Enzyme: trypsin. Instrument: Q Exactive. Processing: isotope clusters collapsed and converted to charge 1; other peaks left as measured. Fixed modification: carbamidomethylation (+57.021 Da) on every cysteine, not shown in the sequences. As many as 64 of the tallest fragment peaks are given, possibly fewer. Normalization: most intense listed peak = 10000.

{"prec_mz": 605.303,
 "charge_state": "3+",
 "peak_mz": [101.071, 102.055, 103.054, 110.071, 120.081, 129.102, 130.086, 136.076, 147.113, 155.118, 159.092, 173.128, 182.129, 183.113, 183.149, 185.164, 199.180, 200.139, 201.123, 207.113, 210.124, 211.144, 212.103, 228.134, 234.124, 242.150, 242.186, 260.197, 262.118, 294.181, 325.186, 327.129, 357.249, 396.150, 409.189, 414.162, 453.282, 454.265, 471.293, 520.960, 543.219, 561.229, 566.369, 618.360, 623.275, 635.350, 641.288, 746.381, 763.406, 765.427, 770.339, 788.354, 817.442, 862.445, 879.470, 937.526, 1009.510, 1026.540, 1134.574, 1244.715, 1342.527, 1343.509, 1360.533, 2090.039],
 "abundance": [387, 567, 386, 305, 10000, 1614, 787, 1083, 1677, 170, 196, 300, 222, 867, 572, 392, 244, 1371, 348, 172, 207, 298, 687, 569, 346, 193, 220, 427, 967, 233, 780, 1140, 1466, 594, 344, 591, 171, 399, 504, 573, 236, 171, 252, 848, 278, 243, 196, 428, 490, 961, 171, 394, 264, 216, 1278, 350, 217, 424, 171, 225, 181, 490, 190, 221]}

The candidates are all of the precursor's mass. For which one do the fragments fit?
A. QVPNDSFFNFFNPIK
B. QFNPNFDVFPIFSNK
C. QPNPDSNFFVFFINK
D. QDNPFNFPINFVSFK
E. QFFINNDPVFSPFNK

A, i.e. QVPNDSFFNFFNPIK. b and y ion matches: 12 for A, 1 for B, 1 for C, 2 for D and 1 for E.

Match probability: 0.99
Peaks accounted for: 147.113 -> y1; 260.197 -> y2; 357.249 -> y3; 471.293 -> y4; 618.360 -> y5; 765.427 -> y6; 879.470 -> y7; 1026.540 -> y8; 228.134 -> b2; 325.186 -> b3; 641.288 -> b6; 788.354 -> b7; 129.102 -> y1-H2O; 130.086 -> y1-NH3; 242.186 -> y2-H2O; 453.282 -> y4-H2O; 454.265 -> y4-NH3; 862.445 -> y7-NH3; 1009.510 -> y8-NH3; 210.124 -> b2-H2O; 623.275 -> b6-H2O; 770.339 -> b7-H2O; 101.071 -> a1; 200.139 -> a2; 183.149 -> PI-CO internal; 211.144 -> PI internal; 212.103 -> PN internal; 234.124 -> FN-CO internal; 262.118 -> FN internal; 327.129 -> PND internal; 409.189 -> FFN internal; 414.162 -> PNDS internal; 561.229 -> PNDSF internal; 120.081 -> imm. F